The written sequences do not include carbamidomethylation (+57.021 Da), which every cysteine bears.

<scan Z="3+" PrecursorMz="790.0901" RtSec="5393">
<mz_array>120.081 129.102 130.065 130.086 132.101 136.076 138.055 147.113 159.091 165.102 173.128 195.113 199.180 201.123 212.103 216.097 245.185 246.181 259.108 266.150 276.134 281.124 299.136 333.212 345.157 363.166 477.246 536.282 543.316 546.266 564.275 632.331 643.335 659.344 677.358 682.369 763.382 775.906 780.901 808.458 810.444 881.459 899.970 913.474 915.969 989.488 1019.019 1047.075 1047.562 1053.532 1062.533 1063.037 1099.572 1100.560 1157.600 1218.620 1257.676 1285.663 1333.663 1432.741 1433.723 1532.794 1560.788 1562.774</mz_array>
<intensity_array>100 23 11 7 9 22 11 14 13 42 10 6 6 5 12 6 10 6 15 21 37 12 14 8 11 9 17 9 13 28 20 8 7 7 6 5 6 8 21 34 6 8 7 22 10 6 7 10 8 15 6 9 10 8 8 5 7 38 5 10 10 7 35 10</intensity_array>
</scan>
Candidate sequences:
- FQSVFTVTRQTHQPPAPNSLI | probable, 90%
PTMs: none
Theoretical neutral mass: 2367.2335 Da
Precursor mass error: +6.3 ppm
From protein: Complement C1q subcomponent subunit C (C1QC, P02747)
Position in protein: 118-138
Precursor neutral mass: 2367.248 Da
Termini: one end was not made by the enzyme
Fragment assignments: 120.081 immonium F | 132.101 y1 | 173.128 int(TV-CO) | 195.113 int(PP) | 201.123 int(TV) | 212.103 int(PN) | 216.097 int(QS) | 245.185 y2 | 259.108 b2-NH3 | 266.150 int(PPA) | 276.134 b2 | 281.124 int(PNS-H2O) | 299.136 int(PNS) | 345.157 b3-H2O | 363.166 b3 | 477.246 int(PPAPN) | 543.316 y5 | 564.275 int(PPAPNS) | 643.335 y12-NH3^2 | 780.901 b13^2 | 808.458 y8 | 913.474 b16^2 | 1019.019 b18^2 | 1047.075 y19^2 | 1053.532 b19-H2O^2 | 1062.533 b19^2 | 1063.037 b19^2 iso1 | 1157.600 y11-NH3 | 1285.663 y12-NH3 | 1432.741 b12 | 1532.794 a13 | 1560.788 b13

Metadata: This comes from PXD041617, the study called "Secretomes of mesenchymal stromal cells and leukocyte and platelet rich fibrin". The sample was prepared from Homo sapiens. The protease here was trypsin. Spectra were recorded on LTQ Orbitrap Elite using HCD fragmentation.